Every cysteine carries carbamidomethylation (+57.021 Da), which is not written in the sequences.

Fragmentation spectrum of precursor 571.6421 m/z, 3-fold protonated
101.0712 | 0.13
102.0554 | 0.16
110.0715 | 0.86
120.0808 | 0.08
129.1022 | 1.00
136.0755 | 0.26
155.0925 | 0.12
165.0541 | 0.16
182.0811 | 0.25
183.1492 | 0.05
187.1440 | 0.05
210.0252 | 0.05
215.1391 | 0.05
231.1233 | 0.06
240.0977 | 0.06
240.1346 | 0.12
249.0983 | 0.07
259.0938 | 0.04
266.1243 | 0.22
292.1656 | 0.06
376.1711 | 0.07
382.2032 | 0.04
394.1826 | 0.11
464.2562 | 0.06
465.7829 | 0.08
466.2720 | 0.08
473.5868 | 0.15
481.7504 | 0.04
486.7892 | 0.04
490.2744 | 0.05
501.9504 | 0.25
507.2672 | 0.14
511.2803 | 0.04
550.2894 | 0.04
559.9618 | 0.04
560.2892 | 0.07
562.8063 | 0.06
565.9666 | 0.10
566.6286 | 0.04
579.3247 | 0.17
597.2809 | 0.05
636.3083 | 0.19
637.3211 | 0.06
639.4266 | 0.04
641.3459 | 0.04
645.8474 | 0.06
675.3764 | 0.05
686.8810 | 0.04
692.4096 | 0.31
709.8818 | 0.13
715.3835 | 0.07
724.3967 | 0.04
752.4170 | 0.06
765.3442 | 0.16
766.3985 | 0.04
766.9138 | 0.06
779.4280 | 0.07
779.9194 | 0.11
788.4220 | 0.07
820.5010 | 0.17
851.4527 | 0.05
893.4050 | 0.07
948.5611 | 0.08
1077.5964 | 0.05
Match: HQQLEEQKIRQIY (0.99)
Chemical formula: C75H121N23O23; Theoretical neutral mass: 1711.9006 Da; Bond coverage: 12 of 12; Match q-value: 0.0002; Species: Homo sapiens; Order not fixed by the main ion series: none
Ions assigned: y1 182.0811, y4 579.3247, y5 692.4096, y6 820.5010, y7 948.5611, y8 1077.5964, y11++ 724.3967, y12++ 788.4220, b2 266.1243, b3 394.1826, b4 507.2672, b5 636.3083, b6 765.3442, b7 893.4050, b10++ 645.8474, b11++ 709.8818, y5-NH3 675.3764, y7-NH3++ 466.2720, y11-H2O++ 715.3835, y12-H2O++ 779.4280, y12-NH3++ 779.9194, b2-NH3 249.0983, b3-H2O 376.1711, p-NH3+++ 565.9666, internal-EE 259.0938, imm Q 101.0712, imm E 102.0554, imm H 110.0715, imm Y 136.0755

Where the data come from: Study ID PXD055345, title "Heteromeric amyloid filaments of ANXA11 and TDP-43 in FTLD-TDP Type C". Species: Homo sapiens. The sample: material: prefrontal cortex, sarkosyl-insoluble filament extract; clinical group: FTLD-TDP type C; extract: sarkosyl-insoluble, chymotrypsin digest; fraction: 4. The peptides result from digestion with chymotrypsin. The measurements used Q Exactive Plus as the mass spectrometer and HCD for fragmentation.